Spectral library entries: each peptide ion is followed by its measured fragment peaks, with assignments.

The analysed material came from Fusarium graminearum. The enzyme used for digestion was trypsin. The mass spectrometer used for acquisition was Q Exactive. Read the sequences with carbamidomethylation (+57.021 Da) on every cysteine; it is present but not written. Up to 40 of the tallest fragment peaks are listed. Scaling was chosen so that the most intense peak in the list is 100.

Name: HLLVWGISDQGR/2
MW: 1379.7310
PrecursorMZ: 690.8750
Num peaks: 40
110.072 75 imm. H
120.081 8
129.103 5
136.076 5
138.067 7
147.113 4
158.093 3 y1-NH3
159.092 4 imm. W
175.120 9 y1
178.134 10
199.181 6 int. LL-CO
206.130 4
223.156 79 a2
227.176 7 int. LL
234.124 2
251.151 100 b2
343.175 3 y3-NH3
346.225 50 b3-H2O
350.220 3
360.200 40 y3
364.235 31 b3
435.310 7 a4
463.304 18 b4
562.258 7 y5
621.384 3
649.386 2 b5
675.345 4 y6
681.869 6 p-H2O^2
699.384 2
706.403 3 b6
732.365 34 y7
748.434 3
812.445 4
901.414 3 y8-NH3
918.445 62 y8
1017.515 41 y9
1130.599 85 y10
1243.685 19 y11
1245.664 2
1253.654 2
How sure: near certain